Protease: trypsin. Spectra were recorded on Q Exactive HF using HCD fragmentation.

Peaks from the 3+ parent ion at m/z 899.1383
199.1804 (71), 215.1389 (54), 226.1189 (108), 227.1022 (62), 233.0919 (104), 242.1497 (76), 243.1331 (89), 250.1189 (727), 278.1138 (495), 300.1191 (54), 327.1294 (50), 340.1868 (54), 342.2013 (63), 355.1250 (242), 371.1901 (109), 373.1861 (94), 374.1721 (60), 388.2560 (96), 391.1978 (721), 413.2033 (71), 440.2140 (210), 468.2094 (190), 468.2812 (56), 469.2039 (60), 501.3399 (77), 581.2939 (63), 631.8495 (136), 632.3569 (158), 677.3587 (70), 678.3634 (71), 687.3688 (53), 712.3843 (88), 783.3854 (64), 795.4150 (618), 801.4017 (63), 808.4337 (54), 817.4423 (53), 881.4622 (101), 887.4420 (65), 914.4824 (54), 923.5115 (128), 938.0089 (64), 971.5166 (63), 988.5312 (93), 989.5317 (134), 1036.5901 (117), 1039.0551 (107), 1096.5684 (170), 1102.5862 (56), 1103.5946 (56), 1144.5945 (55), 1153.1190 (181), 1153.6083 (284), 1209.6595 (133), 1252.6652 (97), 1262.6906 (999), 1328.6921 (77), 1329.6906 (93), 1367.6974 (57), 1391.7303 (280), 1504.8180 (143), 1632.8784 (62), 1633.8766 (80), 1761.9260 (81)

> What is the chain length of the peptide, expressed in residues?
Peptide length = 22 residues.

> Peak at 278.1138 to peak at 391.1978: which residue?
The interval measures 113.0840 and matches leucine or isoleucine (L/I), residue mass 113.0841.

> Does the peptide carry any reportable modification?
Modifications to report: none.

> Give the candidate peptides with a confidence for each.
NYLLDTTLEQLEPELKPQTFFR (99%)

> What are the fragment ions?
1262.6906 is y10, 250.1189 is a2, 391.1978 is b3, 795.4150 is y6, 278.1138 is b2, 1391.7303 is y11, 1153.1190 is y19++, 1096.5684 is y18++, 632.3569 is y10++ iso1, 1504.8180 is y12, 631.8495 is y10++, 1209.6595 is y20++, 923.5115 is y7, 1036.5901 is y8, 371.1901 is int(LEQ), 226.1189 is int(PQ), 1039.0551 is y17++, 881.4622 is y14++, 373.1861 is b3-H2O, 988.5312 is y16++, 243.1331 is int(LE), 1761.9260 is y14, 1633.8766 is y13 iso1, 242.1497 is int(QL), 938.0089 is y15++, 342.2013 is int(LLD), 227.1022 is int(EP), 1632.8784 is y13, 374.1721 is b3-NH3, 468.2812 is int(PELK), 1144.5945 is y19-NH3++, 215.1389 is int(TL), 340.1868 is int(LEP), 808.4337 is y13-NH3++, 687.3688 is y11-H2O++

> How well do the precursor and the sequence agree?
Calculated m/z: 899.1374; error: +1.0 ppm.

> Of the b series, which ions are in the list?
b2 and b3.

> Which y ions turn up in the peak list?
y6, y7, y8, y10, y11, y12, y13, y14, y15, y16, y17, y18, y19 and y20.